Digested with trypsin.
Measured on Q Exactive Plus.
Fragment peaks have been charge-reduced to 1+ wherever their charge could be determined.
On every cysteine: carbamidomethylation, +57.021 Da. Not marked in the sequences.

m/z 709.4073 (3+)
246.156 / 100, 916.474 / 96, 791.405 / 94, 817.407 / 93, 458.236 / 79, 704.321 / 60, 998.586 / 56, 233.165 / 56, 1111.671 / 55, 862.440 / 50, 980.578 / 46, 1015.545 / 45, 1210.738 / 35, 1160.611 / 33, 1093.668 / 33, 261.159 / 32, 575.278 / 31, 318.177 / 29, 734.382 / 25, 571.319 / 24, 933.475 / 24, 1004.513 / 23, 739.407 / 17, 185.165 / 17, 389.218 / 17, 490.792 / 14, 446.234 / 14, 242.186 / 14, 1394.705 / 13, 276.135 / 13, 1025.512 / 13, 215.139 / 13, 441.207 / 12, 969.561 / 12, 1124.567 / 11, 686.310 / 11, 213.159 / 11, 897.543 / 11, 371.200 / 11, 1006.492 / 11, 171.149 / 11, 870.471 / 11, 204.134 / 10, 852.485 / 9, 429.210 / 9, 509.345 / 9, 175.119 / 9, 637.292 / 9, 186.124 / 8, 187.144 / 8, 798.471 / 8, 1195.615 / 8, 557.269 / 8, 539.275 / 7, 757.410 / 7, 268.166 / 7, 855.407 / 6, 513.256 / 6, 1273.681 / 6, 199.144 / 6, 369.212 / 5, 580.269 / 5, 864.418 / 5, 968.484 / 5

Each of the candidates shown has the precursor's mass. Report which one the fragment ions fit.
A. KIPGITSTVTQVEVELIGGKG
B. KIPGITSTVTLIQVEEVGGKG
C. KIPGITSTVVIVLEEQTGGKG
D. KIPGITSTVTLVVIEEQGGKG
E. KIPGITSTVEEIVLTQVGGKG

Best fit: D

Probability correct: 0.99
Labelled peaks:
mz,ion
916.474,y9
817.407,y8
704.321,y7
998.586,b10
1111.671,b11
980.578,b10-H2O
1015.545,y10
1210.738,b12
1093.668,b11-H2O
261.159,y3
575.278,y6
318.177,y4
185.165,internal LV-CO
490.792,b10-H2O++
446.234,y5
242.186,b2
215.139,internal IT
686.310,y7-H2O
213.159,internal LV
897.543,b9
171.149,internal VV-CO
204.134,y2
429.210,y5-NH3
509.345,b5
186.124,y2-H2O
187.144,internal IT-CO
798.471,b8
557.269,y6-H2O
268.166,internal IPG
199.144,internal VV
369.212,internal PGIT